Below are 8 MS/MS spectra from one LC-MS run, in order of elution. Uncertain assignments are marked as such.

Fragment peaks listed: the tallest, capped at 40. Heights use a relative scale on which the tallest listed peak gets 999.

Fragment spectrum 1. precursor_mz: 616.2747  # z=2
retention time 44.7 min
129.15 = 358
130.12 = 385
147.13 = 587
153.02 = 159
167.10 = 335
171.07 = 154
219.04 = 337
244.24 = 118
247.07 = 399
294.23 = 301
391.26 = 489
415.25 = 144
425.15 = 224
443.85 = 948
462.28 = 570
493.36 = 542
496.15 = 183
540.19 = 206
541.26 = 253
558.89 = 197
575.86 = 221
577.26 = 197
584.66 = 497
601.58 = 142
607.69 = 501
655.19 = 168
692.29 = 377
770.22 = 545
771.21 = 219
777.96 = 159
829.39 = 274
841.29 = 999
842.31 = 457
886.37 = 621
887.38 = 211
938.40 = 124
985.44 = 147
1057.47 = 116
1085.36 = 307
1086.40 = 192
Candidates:
1) DMVH[+57.0215]DDAPFK (fair)
Precursor neutral mass: 1230.535 Da
Assigned peaks: 841.29 [b_7], 443.85 [y_7(2+)], 886.37 [y_7], 147.13 [y_1], 462.28 [y_4], 770.22 [b_6], 493.36 [y_8(2+)], 391.26 [y_3], 842.31 [b_7 isotope], 247.07 [b_2], 130.12 [y_1-17], 692.29 [y_6], 129.15 [y_1-18], 219.04 [a_2], 1085.36 [b_9], 294.23 [y_2], 771.21 [b_6 isotope], 887.38 [y_7 isotope], 540.19 [b_4], 577.26 [y_5], 558.89 [y_9(2+)], 1086.40 [b_9 isotope], 655.19 [b_5], 985.44 [y_8], 938.40 [b_8], 1057.47 [a_9]

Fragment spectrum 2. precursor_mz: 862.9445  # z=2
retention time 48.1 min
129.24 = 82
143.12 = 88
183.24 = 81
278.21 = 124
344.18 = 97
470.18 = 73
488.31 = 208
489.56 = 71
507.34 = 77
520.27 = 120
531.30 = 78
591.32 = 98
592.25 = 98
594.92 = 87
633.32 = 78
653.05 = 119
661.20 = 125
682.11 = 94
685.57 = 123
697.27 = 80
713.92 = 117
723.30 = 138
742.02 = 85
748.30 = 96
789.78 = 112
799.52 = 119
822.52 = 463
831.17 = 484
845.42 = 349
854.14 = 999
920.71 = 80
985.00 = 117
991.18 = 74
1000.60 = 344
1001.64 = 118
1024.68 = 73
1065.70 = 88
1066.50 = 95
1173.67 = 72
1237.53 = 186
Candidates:
1) [+42.0106]-VM[+15.9949]GNAGHPSSLKPIMK (tentative)
Precursor neutral mass: 1723.874 Da
Assigned peaks: 854.14 [prec-18(2+)], 822.52 [b_8], 1000.60 [y_9], 488.31 [y_4], 1237.53 [b_12], 278.21 [y_2], 799.52 [y_7-17], 1001.64 [y_9 isotope], 697.27 [a_7], 531.30 [b_5], 633.32 [y_12(2+)], 470.18 [y_4-18]

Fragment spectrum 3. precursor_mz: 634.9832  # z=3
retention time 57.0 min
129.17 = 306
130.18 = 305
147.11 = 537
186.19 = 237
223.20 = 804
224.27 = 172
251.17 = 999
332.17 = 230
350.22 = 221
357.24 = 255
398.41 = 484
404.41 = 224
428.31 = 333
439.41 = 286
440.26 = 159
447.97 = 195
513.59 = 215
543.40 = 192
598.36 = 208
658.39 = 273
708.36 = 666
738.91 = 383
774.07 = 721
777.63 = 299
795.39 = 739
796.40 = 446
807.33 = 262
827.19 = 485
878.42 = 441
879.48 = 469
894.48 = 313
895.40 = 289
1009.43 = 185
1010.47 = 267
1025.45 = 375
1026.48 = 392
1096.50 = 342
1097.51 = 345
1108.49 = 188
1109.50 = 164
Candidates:
1) HLVENN[+0.9840]VAMVHDDAPLK (tentative)
2) HLVEN[+0.9840]NVAMVHDDAPLK (speculative)
Organism: Danio rerio
Precursor neutral mass: 1901.928 Da
Assigned peaks for the leading candidate: 251.17 [b_2], 223.20 [a_2], 795.39 [y_7], 774.07 [b_14(2+)], 708.36 [b_6], 147.11 [y_1], 827.19 [y_15(2+)], 398.41 [y_7(2+)], 796.40 [y_7 isotope], 878.42 [b_8], 1025.45 [y_9], 1096.50 [y_10], 428.31 [y_4], 894.48 [y_8], 129.17 [y_1-18], 777.63 [y_14(2+)], 658.39 [y_6], 807.33 [b_7], 357.24 [y_3], 332.17 [b_3-18], 404.41 [b_7(2+)], 350.22 [b_3], 513.59 [y_9(2+)], 598.36 [y_11(2+)], 447.97 [y_8(2+)], 543.40 [y_5], 1108.49 [b_10], 1009.43 [b_9], 1109.50 [b_10 isotope]

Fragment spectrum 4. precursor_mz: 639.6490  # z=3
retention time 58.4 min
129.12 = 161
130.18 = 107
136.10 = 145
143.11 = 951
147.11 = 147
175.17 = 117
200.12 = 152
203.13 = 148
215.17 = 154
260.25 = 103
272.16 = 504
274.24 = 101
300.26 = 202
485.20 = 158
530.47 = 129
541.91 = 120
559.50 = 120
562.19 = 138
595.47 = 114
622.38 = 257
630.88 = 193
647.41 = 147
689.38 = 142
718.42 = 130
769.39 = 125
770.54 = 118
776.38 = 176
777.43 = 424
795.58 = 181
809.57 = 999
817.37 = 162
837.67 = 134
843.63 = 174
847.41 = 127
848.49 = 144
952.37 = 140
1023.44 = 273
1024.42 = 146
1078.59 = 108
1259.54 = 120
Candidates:
1) [+57.0215]-IEPNM[+15.9949]HVASFAYSHIK (tentative)
2) IE[+57.0215]PNM[+15.9949]HVASFAYSHIK (speculative)
3) [+57.0215]-IEP[+15.9949]NMHVASFAYSHIK (speculative)
Precursor neutral mass: 1915.925 Da
Assigned peaks for the leading candidate: 809.57 [y_14(2+)], 143.11 [a_1], 272.16 [a_2], 777.43 [b_6-18], 1023.44 [y_9], 300.26 [b_2], 795.58 [b_6], 129.12 [y_1-18], 647.41 [y_5], 147.11 [y_1], 1024.42 [y_9 isotope], 136.10 [imm(Y)], 848.49 [y_7-17], 952.37 [y_8], 562.19 [y_10(2+)], 718.42 [y_6], 847.41 [y_7-18], 1259.54 [y_11], 260.25 [y_2]

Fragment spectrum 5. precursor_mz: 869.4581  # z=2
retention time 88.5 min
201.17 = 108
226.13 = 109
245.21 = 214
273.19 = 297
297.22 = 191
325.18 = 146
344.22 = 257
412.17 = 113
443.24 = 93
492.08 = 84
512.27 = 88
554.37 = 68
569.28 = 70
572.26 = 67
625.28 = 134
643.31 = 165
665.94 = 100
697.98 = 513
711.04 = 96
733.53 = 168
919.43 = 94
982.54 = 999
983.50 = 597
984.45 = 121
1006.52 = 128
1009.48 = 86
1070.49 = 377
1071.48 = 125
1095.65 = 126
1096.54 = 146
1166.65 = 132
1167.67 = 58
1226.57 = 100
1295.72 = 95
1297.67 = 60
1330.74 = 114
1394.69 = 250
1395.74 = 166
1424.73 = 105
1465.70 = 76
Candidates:
1) [+26.0157]-VFAPAGVSPTVM[+15.9949]NLHR (speculative)
Precursor neutral mass: 1736.902 Da
Assigned peaks: 983.50 [y_8], 697.98 [y_13(2+)], 1070.49 [y_9], 273.19 [b_2], 344.22 [b_3], 1394.69 [y_13], 245.21 [a_2], 733.53 [y_14(2+)], 1395.74 [y_13 isotope], 1071.48 [y_9 isotope], 984.45 [y_8 isotope], 1226.57 [y_11], 1295.72 [b_13-18], 512.27 [b_5], 1465.70 [y_14], 569.28 [b_6], 1297.67 [y_12]

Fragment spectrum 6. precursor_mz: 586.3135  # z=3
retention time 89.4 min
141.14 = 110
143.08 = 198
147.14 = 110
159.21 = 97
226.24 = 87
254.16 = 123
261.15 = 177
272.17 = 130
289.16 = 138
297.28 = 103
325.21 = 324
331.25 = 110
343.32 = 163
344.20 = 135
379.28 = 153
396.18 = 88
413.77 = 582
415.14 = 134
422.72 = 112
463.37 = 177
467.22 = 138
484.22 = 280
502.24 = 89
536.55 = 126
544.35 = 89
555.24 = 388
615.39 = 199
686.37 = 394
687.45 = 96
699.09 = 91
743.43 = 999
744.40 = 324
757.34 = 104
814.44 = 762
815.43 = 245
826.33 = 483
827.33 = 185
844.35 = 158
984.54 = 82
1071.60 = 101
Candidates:
1) [+57.0215]-ITAPDMASVAGAANVAIK (fair)
Precursor neutral mass: 1755.919 Da
Assigned peaks: 743.43 [y_8], 814.44 [y_9], 826.33 [b_8-18], 686.37 [y_7], 555.24 [b_5], 325.21 [b_3-18], 744.40 [y_8 isotope], 815.43 [y_9 isotope], 615.39 [y_6], 143.08 [a_1], 827.33 [b_8-18 isotope], 463.37 [b_9-18(2+)], 343.32 [b_3], 844.35 [b_8], 379.28 [b_7(2+)], 272.17 [b_2], 536.55 [y_12(2+) or b_11(2+)], 254.16 [b_2-18], 422.72 [b_8(2+)], 331.25 [y_3], 147.14 [y_1], 757.34 [b_7], 1071.60 [y_12 or b_11], 687.45 [y_7 isotope], 699.09 [y_15-18(2+)], 544.35 [y_5]

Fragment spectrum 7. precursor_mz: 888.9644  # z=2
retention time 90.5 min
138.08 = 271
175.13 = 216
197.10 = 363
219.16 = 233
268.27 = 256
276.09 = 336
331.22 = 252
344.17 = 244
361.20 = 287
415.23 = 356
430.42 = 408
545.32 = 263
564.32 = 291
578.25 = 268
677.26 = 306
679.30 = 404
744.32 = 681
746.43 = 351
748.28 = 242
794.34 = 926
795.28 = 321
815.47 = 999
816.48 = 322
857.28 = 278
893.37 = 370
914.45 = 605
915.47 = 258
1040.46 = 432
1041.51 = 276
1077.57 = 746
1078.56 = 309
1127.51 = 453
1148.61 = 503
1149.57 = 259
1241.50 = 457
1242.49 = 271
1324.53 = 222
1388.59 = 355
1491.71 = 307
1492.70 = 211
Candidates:
1) ITAPDMAYVAGAAN[+0.9840]VAIK (firm)
Mass error: +0.8 ppm
Precursor neutral mass: 1775.914 Da
Assigned peaks: 815.47 [y_9], 1077.57 [y_11], 744.32 [y_8], 914.45 [y_10], 1148.61 [y_12], 430.42 [y_4], 197.10 [b_2-18], 746.43 [y_15(2+)], 816.48 [y_9 isotope], 1078.56 [y_11 isotope], 1491.71 [y_15], 545.32 [y_5], 1149.57 [y_12 isotope], 915.47 [y_10 isotope], 268.27 [b_3-18], 331.22 [y_3], 1492.70 [y_15 isotope]

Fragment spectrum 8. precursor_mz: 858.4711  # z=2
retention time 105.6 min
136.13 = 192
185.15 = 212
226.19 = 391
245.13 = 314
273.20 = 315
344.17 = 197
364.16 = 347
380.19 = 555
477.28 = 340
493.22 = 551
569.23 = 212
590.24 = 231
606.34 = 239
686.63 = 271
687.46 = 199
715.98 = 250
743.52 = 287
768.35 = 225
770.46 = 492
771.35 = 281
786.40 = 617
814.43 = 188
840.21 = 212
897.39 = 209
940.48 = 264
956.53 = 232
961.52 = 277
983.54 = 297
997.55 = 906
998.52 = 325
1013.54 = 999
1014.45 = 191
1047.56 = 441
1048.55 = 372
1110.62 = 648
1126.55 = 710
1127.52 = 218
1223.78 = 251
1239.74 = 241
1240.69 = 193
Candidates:
1) YEALLLGGLP[+15.9949]QEGLAR (speculative)
Precursor neutral mass: 1714.928 Da
Assigned peaks: 1013.54 [y_10], 1126.55 [y_11], 786.40 [y_7], 364.16 [b_3], 477.28 [b_4], 1239.74 [y_12], 956.53 [y_9], 590.24 [b_5], 1127.52 [y_11 isotope], 1240.69 [y_12 isotope], 1014.45 [y_10 isotope]

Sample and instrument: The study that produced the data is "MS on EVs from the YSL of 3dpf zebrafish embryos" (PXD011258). Material from Danio rerio was analysed. Sample conditions: material: extracellular vesicles. Peptides were produced with trypsin as the protease. Fragmentation was carried out by HCD, with LTQ Orbitrap as the instrument. Expect fragment mass errors of up to 0.5 m/z.